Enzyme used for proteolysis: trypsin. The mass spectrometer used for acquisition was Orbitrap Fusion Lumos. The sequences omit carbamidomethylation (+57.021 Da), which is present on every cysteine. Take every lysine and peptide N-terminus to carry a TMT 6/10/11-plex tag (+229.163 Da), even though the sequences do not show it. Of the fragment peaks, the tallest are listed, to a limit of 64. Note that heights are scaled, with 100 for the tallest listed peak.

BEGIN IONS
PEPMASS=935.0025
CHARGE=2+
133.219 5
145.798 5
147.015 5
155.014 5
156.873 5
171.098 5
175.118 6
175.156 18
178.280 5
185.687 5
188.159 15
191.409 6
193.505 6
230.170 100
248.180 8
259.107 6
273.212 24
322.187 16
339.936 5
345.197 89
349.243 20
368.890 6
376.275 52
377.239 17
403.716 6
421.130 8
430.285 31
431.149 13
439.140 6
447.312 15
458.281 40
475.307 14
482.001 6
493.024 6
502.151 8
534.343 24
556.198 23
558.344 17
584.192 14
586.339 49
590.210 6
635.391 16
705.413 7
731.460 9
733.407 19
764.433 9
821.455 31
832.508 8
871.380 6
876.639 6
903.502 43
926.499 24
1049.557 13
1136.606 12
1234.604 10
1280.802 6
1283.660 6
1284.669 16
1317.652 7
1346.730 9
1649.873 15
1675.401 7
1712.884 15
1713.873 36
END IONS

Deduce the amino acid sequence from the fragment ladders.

The precursor has m/z 935.0025 and charge 2+, which gives a neutral mass of 1867.990 Da.

From the C-terminus, the y series, with water plus one proton (19.018) as its origin:
y1 376.275: +357.257 = K(+229.16)
y2 447.312: +71.037 = A
y3 534.343: +87.031 = S
y4 635.391: +101.048 = T
y5 764.433: +129.042 = E
y6 821.455: +57.022 = G
y8 1049.557: +228.102 = a mass that would fit D + L/I, or E + V, or M + P, or N + N
y9 1136.606: +87.049 = S
y10 1283.660: +147.054 = F
Remaining mass between the last y ion and MH+: 585.34 = a stretch that the mass alone does not identify

b series, read from the N-terminus, starting from a proton (1.007):
b1 345.197: +344.190 = D with the terminal +229.16
b2 458.281: +113.084 = L/I
b3 586.339: +128.058 = Q
b4 733.407: +147.068 = F
b 1234.604: +501.197 = a stretch that the mass alone does not identify

Putting the steps together: DLQFS{228.102}GETSAK. This is not a full sequence. L is written for L/I.

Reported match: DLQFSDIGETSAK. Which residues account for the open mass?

228.102 = DI (calculated 228.111)
Total: 1867.993 Da calculated, 1867.990 Da from the precursor.

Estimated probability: 99%
Peak identities: 230.17: whole tag; 345.20: b(1)+; 376.28: y(1)+; 430.29: a(2)+; 447.31: y(2)+; 458.28: b(2)+; 534.34: y(3)+; 558.34: a(3)+; 586.34: b(3)+; 635.39: y(4)+; 705.41: a(4)+; 733.41: b(4)+; 764.43: y(5)+; 821.46: y(6)+; 1049.56: y(8)+; 1136.61: y(9)+; 1234.60: b(9)+; 1283.66: y(10)+; 1317.65: b(10)-H2O+